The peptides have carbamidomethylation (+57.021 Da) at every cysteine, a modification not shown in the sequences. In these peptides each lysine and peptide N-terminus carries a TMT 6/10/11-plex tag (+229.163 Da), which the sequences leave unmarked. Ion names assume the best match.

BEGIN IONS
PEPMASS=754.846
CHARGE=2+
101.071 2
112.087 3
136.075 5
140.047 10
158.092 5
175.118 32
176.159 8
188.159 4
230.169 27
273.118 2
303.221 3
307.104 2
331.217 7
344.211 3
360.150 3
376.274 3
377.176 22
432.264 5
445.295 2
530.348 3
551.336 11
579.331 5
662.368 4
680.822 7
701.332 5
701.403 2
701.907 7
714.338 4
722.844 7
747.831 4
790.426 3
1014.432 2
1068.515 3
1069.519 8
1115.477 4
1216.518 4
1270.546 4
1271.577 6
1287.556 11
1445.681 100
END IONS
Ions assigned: 101.071 Imm-Q | 112.087 Imm-R-NH3 | 136.075 Imm-Y | 158.092 y1-NH3 | 175.118 y1 | 230.169 cleaved tag | 273.118 y2-NH3 | 303.221 a1 | 331.217 b1 | 360.150 y3-NH3 | 377.176 y3 | 432.264 b2 | 551.336 a3 | 579.331 b3 | 662.368 b4-CH4SO | 722.844 precursor-CH4SO++ | 790.426 b5-CH4SO | 1068.515 b7-CH4SO | 1115.477 b7-NH3
Match: TTFM(ox)QYDSDR (99%)
Modifications: oxidation on M4
Elemental formula: C61[13C]4H98N15[15N]O23S
Matched intensity: 44%
Cleavages seen: 5 of 9
Protein match: EF-hand domain-containing protein (NEMVEDRAFT_v1g81972, A7RI54)
Order taken from the database: M4-D7, S8-D9

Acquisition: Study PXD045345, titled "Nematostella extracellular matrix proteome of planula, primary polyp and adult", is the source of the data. Sample: Nematostella vectensis. The sample: material: decellularized mesoglea (extracellular matrix). The proteins were cleaved with trypsin. Acquisition was done on Q Exactive.